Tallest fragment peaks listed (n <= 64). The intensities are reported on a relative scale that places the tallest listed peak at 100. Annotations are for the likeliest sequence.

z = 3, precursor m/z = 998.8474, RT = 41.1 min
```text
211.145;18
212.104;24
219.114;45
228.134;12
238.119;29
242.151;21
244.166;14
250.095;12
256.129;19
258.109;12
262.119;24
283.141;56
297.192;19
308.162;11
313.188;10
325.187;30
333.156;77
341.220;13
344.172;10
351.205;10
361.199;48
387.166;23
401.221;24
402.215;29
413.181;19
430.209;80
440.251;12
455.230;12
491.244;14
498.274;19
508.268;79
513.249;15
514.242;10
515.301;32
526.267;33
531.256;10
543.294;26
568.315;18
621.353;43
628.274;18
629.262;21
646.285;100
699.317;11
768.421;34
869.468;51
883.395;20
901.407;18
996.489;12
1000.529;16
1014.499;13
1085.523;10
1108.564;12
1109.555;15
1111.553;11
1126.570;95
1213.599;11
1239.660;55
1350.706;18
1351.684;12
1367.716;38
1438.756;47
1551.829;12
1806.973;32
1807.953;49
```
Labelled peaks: 361.199 is y2 +WR, 508.268 is y3 +F, 621.353 is y4 +I, 768.421 is y5 +F, 869.468 is y6 +T, 1126.570 is y8 +QE, 1239.660 is y9 +L, 1367.716 is y10 +Q, 1438.756 is y11 +A, 1551.829 is y12 +I, 1806.973 is y15 +PGT, 219.114 is b2 +AF, 333.156 is b3 +N, 430.209 is b4 +P, 543.294 is b5 +I, 344.172 is y2-NH3, 491.244 is y3-NH3, 1108.564 is y8-H2O, 413.181 is b4-NH3, 526.267 is b5-NH3, 402.215 is a4, 515.301 is a5, 211.145 is internal PI, 212.104 is internal NP, 238.119 is internal PGT-H2O, 242.151 is internal QL, 256.129 is internal PGT, 258.109 is internal QE, 262.119 is internal FN, 283.141 is internal PAN, 313.188 is internal IAQ, 325.187 is internal NPI, 440.251 is internal PGTIA, 531.256 is internal PANFT, 568.315 is internal PGTIAQ, 646.285 is internal PANFTD
Best hit: AFNPIPANFTDPGTIAQLQETFIFWR
Confidence in the match: secure, 99%
Modified residues: none
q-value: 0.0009
Source protein: Putative monohem cytochrome c (NITMOv2_3641, A0A0K2GGE8)
Protein positions: 270-295
Species: Nitrospira moscoviensis
Peptide ends: one end was not made by the enzyme

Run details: The sample under study is from Nitrospira moscoviensis. Experimental condition: strain: M-1; genome: NZ_CP011801.1; material: cells; medium: NOB mineral salts medium with nitrite; setting: membrane bioreactor, steady state; extract: membrane protein fraction (DDM solubilised). The sample was digested using trypsin. Run on Q Exactive.